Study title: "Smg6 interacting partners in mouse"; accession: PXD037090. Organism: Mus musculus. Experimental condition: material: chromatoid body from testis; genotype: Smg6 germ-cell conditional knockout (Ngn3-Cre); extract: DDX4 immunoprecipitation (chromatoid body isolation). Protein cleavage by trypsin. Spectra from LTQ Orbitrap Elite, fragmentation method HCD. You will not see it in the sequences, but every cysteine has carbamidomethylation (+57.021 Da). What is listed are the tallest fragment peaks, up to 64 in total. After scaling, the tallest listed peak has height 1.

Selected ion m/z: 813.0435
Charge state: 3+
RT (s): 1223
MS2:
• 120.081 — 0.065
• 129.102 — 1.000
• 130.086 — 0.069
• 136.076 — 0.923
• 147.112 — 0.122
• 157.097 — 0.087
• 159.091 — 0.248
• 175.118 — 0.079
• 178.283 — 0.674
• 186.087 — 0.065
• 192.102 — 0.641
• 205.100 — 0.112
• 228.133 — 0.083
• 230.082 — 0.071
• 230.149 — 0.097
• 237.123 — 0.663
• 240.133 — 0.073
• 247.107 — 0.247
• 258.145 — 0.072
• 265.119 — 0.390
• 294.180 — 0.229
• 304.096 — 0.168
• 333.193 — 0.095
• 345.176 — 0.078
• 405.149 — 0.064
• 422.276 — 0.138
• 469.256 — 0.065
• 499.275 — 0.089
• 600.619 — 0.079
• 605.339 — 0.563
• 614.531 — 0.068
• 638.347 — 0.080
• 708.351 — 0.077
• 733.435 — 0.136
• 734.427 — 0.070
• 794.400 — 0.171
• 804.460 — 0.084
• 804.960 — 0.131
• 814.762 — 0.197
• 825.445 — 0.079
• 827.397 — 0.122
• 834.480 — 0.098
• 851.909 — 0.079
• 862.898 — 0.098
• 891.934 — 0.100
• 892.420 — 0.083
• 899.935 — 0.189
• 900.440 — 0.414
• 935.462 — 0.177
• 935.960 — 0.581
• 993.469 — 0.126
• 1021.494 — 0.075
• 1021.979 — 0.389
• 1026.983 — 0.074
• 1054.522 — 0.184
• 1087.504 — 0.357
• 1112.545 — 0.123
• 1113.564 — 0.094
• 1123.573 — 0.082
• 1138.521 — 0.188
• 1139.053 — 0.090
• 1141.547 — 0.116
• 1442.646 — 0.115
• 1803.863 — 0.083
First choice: YTMGDAPDYDRSQWLSEKFK
Certainty: 90%
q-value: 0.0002; Observed mass: 2436.109 Da; Order not fixed by the main ion series: Y1-T2, G4-D5, P7-Q13, W14-L15, S16-E17
Fragment annotation: y1 +K (147.11), y2 +F (294.18), y3 +K (422.28), y5 +SE (638.35), y7(2+) +WL (469.26), y14(2+) (899.94), y15(2+) +A (935.46), y17(2+) +GD (1021.49), b2 +YT (265.12), y1-H2O (129.10), y1-NH3 (130.09), y6-H2O (733.44), b2-H2O (247.11), a2 (237.12), internal MGD (304.10), internal SEK (345.18), Imm-F (120.08), Imm-Y (136.08), Imm-W (159.09)